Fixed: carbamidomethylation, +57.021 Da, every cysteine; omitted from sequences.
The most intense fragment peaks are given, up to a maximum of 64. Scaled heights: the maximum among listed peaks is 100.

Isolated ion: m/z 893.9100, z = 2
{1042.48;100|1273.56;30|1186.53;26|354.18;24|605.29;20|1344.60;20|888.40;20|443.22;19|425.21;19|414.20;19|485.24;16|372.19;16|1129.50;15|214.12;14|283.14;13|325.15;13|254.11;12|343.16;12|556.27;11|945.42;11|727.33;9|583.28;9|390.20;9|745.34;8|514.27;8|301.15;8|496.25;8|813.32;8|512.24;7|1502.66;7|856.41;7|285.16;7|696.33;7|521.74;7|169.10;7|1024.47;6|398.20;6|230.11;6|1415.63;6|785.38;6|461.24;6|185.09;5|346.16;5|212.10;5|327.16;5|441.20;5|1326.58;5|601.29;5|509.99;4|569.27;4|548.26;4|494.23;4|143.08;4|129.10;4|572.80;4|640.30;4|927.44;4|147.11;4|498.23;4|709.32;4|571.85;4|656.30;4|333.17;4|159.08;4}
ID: AAAASAASGSPGPGEGSAGGEK (confident, 99%)
Modifications: none | Formula: C71H115N23O31 | Explained intensity: 71% | Cleavages seen: 17 of 21 | Source protein: Transcription intermediary factor 1-beta (TRIM28, Q13263)
Annotation:
{1042.48;100 y12|1273.56;30 y15|1186.53;26 y14|354.18;24 b5-H2O|605.29;20 y7|1344.60;20 y16|888.40;20 y10|443.22;19 b6|425.21;19 b6-H2O|414.20;19 none|485.24;16 none|372.19;16 b5|1129.50;15 y13|214.12;14 b3|283.14;13 none|325.15;13 none|254.11;12 none|343.16;12 none|556.27;11 none|945.42;11 y11|727.33;9 b10-H2O|583.28;9 b8-H2O|390.20;9 y4|745.34;8 b10|514.27;8 b7|301.15;8 internal AAAS|496.25;8 b7-H2O|813.32;8 none|512.24;7 none|1502.66;7 y18|856.41;7 none|285.16;7 b4|696.33;7 none|521.74;7 y12++|169.10;7 none|1024.47;6 y12-H2O|398.20;6 none|230.11;6 internal AAS|1415.63;6 y17|785.38;6 none|461.24;6 y5|185.09;5 internal SP|346.16;5 none|212.10;5 internal GPG|327.16;5 none|441.20;5 none|1326.58;5 b17|601.29;5 b8|509.99;4 none|569.27;4 none|548.26;4 y6|494.23;4 none|143.08;4 b2|129.10;4 y1-H2O|572.80;4 none|640.30;4 b9-H2O|927.44;4 none|147.11;4 y1|498.23;4 none|709.32;4 none|571.85;4 none|656.30;4 none|333.17;4 y3|159.08;4 internal AS}

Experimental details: Species sampled: Homo sapiens. These are HCD spectra.